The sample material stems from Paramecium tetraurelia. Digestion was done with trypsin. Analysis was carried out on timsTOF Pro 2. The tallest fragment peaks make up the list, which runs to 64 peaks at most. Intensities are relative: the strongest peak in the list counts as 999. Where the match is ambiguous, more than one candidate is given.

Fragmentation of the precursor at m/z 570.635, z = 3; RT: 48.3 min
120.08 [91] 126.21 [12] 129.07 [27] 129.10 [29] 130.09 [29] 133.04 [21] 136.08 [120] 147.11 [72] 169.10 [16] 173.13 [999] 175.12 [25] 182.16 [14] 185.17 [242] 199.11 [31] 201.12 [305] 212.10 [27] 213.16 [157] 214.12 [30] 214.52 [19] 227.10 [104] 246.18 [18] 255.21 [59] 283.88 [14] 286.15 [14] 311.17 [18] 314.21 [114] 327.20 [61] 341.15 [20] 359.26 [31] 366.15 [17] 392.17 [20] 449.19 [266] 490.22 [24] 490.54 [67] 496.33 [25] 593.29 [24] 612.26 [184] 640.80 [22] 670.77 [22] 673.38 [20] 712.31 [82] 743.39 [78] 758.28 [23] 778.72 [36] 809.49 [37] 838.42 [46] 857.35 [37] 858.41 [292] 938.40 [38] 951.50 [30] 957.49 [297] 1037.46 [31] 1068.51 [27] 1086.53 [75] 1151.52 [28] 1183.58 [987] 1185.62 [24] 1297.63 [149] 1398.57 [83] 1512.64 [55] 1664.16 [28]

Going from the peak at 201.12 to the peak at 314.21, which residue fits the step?
Observed 113.09, residue mass 113.08, matched to leucine or isoleucine (L/I).

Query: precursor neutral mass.
Neutral mass: 1708.883 Da; formula: (m/z − 1.00728) × 3.

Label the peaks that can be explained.
y(1)-H2O	129.10
y(1)-NH3	130.09
imm C(cam)	133.04
y(1)	147.11
a(2)	173.13
internal LV-CO	185.17
internal PE-CO	199.11
b(2)	201.12
internal NP	212.10
internal LV	213.16
internal VN	214.12
internal PE	227.10
y(2)	246.18
internal VNP	311.17
b(3)	314.21
internal LVN	327.20
internal NPE	341.15
y(3)	359.26
y(4)	496.33
y(11)-NH3++	640.80
y(6)	743.39
y(7)	858.41
y(8)	957.49
y(9)-H2O	1068.51
y(9)	1086.53
y(10)	1183.58
y(11)	1297.63

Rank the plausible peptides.
SILVNPEVDC[Carbamidomethyl]SHLVK (confidence 99%)

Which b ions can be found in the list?
b2 and b3.